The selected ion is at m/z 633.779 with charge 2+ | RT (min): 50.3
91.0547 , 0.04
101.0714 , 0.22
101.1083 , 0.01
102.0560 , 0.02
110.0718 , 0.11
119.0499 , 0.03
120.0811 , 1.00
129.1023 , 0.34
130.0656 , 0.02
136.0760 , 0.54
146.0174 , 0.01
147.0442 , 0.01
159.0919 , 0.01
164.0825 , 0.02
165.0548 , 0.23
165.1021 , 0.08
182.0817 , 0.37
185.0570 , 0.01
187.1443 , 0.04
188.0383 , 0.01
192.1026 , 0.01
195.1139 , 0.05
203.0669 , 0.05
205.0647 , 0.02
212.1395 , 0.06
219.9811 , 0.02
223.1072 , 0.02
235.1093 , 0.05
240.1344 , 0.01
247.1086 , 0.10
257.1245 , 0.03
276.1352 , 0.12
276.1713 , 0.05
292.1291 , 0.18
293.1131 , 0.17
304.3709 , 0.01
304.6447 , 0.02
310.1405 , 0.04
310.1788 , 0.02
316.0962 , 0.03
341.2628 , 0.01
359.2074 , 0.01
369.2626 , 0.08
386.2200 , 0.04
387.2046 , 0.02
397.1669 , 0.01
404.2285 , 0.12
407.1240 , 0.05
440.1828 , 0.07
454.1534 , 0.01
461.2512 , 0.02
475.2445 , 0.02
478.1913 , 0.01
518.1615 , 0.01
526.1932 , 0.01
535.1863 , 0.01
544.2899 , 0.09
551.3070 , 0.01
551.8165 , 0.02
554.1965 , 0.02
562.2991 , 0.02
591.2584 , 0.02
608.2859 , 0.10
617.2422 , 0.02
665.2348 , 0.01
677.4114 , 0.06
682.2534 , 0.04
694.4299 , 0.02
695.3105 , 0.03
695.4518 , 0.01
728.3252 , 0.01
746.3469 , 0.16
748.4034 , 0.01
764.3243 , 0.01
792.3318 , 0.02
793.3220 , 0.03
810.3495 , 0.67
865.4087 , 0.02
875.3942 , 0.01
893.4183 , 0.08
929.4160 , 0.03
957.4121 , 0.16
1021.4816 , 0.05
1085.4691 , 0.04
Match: KFQGM[+15.9949]SDFQY
Certainty: confident
Modifications: oxidation on M5 | Theoretical neutral mass: 1265.5387 Da | Cleavages seen: 8 of 9 | Protein: General transcription factor 3C polypeptide 5 (GTF3C5, Q9Y5Q8) | Protein positions: 122-131 | Organism: Homo sapiens | Observed mass: 1265.543 Da | Residues the ladder does not order: K1-F2
Assigned peaks: imm. Q = 101.0714 | a1 = 101.1083 | imm. F = 120.0811 | imm. Y = 136.0760 | y1 = 182.0817 | internal SD-18 = 185.0570 | internal SD = 203.0669 | internal GM[+15.9949] = 205.0647 | internal FQ = 276.1352 | b2 = 276.1713 | y2-18 = 292.1291 | y2-17 = 293.1131 | b5^2+ = 304.6447 | y2 = 310.1405 | b3-18 = 386.2200 | b3-17 = 387.2046 | b7-17^2+ = 397.1669 | b3 = 404.2285 | internal GM[+15.9949]SD = 407.1240 | y3-17 = 440.1828 | b4 = 461.2512 | internal SDFQ = 478.1913 | b5-64 = 544.2899 | b5-17 = 591.2584 | b5 = 608.2859 | b6 = 695.3105 | b7-64 = 746.3469 | b7-18 = 792.3318 | b7-17 = 793.3220 | b7 = 810.3495 | b8-64 = 893.4183 | a8 = 929.4160 | b8 = 957.4121 | b9 = 1085.4691

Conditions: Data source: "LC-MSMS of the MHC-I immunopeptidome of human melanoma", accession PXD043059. Sample from Homo sapiens. Sample details: extract: MHC class I immunoprecipitated peptides. The peptides were analyzed without enzymatic digestion. Data acquired on orbitrap.